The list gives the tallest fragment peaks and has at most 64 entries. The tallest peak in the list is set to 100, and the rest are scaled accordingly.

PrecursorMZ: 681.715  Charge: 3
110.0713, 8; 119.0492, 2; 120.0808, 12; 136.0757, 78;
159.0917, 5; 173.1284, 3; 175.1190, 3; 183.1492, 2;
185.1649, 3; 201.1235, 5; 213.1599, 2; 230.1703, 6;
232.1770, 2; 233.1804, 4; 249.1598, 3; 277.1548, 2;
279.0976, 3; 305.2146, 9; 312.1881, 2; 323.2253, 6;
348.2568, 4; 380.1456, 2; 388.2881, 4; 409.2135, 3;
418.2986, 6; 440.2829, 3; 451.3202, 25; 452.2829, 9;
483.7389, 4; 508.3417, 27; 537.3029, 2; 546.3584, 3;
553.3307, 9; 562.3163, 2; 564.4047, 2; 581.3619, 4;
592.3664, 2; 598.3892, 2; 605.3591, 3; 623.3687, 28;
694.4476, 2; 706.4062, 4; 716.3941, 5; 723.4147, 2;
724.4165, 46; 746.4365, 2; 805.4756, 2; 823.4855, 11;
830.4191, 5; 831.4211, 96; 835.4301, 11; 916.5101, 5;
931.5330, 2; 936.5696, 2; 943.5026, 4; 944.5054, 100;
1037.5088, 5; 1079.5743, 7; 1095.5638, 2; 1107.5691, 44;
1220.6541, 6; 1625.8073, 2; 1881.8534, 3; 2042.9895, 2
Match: [TMTpro]-FTYDLYLVTN[Deamidated]GK[TMTpro]
Estimated confidence: near certain, 99%
Molecular formula: C84[13C]14H149N15[15N]4O27; Theoretical neutral mass: 2042.1221 Da; Backbone bonds with an ion: 11 of 11; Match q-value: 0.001; Neutral mass: 2042.123 Da; Order taken from the database: none
Annotation:
110.0713, 8 [n/a]; 119.0492, 2 [n/a]; 120.0808, 12 [immonium F]; 136.0757, 78 [immonium Y];
159.0917, 5 [n/a]; 173.1284, 3 [internal VT-CO]; 175.1190, 3 [n/a]; 183.1492, 2 [n/a];
185.1649, 3 [internal LV-CO]; 201.1235, 5 [internal VT]; 213.1599, 2 [internal LV]; 230.1703, 6 [n/a];
232.1770, 2 [n/a]; 233.1804, 4 [n/a]; 249.1598, 3 [internal LY-CO]; 277.1548, 2 [internal LY];
279.0976, 3 [internal YD]; 305.2146, 9 [tag ion]; 312.1881, 2 [y3++]; 323.2253, 6 [n/a];
348.2568, 4 [n/a]; 380.1456, 2 [internal TYD]; 388.2881, 4 [n/a]; 409.2135, 3 [n/a];
418.2986, 6 [n/a]; 440.2829, 3 [n/a]; 451.3202, 25 [y1]; 452.2829, 9 [b1];
483.7389, 4 [n/a]; 508.3417, 27 [y2]; 537.3029, 2 [n/a]; 546.3584, 3 [n/a];
553.3307, 9 [b2]; 562.3163, 2 [n/a]; 564.4047, 2 [n/a]; 581.3619, 4 [n/a];
592.3664, 2 [n/a]; 598.3892, 2 [n/a]; 605.3591, 3 [y3-H2O]; 623.3687, 28 [y3];
694.4476, 2 [n/a]; 706.4062, 4 [y4-H2O]; 716.3941, 5 [b3]; 723.4147, 2 [n/a];
724.4165, 46 [y4]; 746.4365, 2 [n/a]; 805.4756, 2 [y5-H2O]; 823.4855, 11 [y5];
830.4191, 5 [n/a]; 831.4211, 96 [b4]; 835.4301, 11 [n/a]; 916.5101, 5 [a5];
931.5330, 2 [n/a]; 936.5696, 2 [y6]; 943.5026, 4 [n/a]; 944.5054, 100 [b5];
1037.5088, 5 [n/a]; 1079.5743, 7 [a6]; 1095.5638, 2 [n/a]; 1107.5691, 44 [b6];
1220.6541, 6 [b7]; 1625.8073, 2 [n/a]; 1881.8534, 3 [n/a]; 2042.9895, 2 [n/a]

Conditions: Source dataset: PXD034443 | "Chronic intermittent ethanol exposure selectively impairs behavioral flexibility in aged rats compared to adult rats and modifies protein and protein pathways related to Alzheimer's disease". The sample comes from Rattus norvegicus. Experimental condition: material: hippocampus; time: aged (70 weeks old at start); tmt mix: ethanol gavage and water gavage rats; fraction: 10. Protease for the digest: trypsin. Spectra from Q Exactive HF.